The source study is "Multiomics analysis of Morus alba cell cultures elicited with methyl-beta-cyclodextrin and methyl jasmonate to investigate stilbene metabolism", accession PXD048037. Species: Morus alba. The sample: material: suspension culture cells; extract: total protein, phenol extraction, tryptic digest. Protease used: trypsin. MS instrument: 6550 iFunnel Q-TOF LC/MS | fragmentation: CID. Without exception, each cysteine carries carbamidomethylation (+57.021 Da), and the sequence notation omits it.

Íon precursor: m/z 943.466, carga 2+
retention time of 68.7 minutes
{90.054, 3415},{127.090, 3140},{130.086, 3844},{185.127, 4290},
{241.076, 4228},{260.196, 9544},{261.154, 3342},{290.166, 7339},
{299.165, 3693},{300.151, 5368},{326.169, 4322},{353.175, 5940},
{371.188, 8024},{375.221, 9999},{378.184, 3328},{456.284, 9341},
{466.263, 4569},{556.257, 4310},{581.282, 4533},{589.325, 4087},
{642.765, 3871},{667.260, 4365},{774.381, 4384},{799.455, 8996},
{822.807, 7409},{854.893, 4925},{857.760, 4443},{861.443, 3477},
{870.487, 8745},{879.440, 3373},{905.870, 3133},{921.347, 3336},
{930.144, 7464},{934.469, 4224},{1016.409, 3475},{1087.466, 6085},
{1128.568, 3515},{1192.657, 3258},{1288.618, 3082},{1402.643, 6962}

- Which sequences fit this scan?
  EGLALNCEEAPLDVDIK
Reliability: 99%

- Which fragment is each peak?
  130.086 [y(1)-NH3], 185.127 [internal LA], 260.196 [y(2)], 300.151 [b(3)], 326.169 [internal PLD], 353.175 [b(4)-H2O], 371.188 [b(4)], 375.221 [y(3)], 456.284 [y(4)-H2O], 466.263 [b(5)-H2O], 581.282 [b(6)-NH3], 589.325 [y(5)], 799.455 [y(7)], 870.487 [y(8)], 934.469 [precursor-H2O++], 1016.409 [b(9)], 1087.466 [b(10)], 1128.568 [y(10)], 1288.618 [y(11)], 1402.643 [y(12)]

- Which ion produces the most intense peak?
  The signal at m/z 375.221 is annotated y(3): the last 3 residues (DIK), charge 1+.

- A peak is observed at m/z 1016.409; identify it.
  That's b(9) at m/z 1016.409, in other words the first 9 residues (EGLALNCEE), charge 1+.

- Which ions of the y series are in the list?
  y2, y3, y5, y7, y8, y10, y11 and y12.